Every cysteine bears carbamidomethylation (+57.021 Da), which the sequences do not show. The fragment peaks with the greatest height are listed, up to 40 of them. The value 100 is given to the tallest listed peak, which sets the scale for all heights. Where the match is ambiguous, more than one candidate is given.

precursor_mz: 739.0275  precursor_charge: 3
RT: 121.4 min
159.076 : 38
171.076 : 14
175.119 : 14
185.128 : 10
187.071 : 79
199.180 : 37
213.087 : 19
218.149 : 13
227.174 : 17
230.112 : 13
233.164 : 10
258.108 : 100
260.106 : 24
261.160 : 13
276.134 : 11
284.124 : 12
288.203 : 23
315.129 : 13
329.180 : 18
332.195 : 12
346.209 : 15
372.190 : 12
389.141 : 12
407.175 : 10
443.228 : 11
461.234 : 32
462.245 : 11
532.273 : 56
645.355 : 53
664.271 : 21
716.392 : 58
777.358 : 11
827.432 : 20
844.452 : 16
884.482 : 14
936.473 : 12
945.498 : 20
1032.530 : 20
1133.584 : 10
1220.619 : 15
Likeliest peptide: DAAMQFIAFSTSTQALADQAK (almost certain)
Modifications: none; Calculated monoisotopic mass: 2214.0627 Da; Precursor error: -0.9 ppm; Explained intensity: 79%; Cleavages seen: 15 of 20; Protein's organism: Ruegeria pomeroyi; Order not fixed by the main ion series: D1-A2, M4-F6, A8-F9, A20-K21
Identified fragments: 159.076: a2, 185.128: int IA, 187.071: b2, 218.149: y2, 230.112: a3, 233.164: int FI-CO, 258.108: b3, 260.106: int MQ, 261.160: int FI, 276.134: int QF, 315.129: int ADQ, 329.180: y3-NH3, 332.195: int FIA, 346.209: y3, 407.175: int MQF, 443.228: y4-H2O, 461.234: y4, 532.273: y5, 645.355: y6, 664.271: b6, 716.392: y7, 777.358: b7, 827.432: y8-NH3, 844.452: y8, 945.498: y9, 1032.530: y10, 1133.584: y11, 1220.619: y12

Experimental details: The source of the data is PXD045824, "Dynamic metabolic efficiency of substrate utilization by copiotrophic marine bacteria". Species listed for the study: Alteromonas macleodii and Ruegeria pomeroyi DSS-3. Digestion of the proteins employed trypsin. MS instrument: Orbitrap Fusion.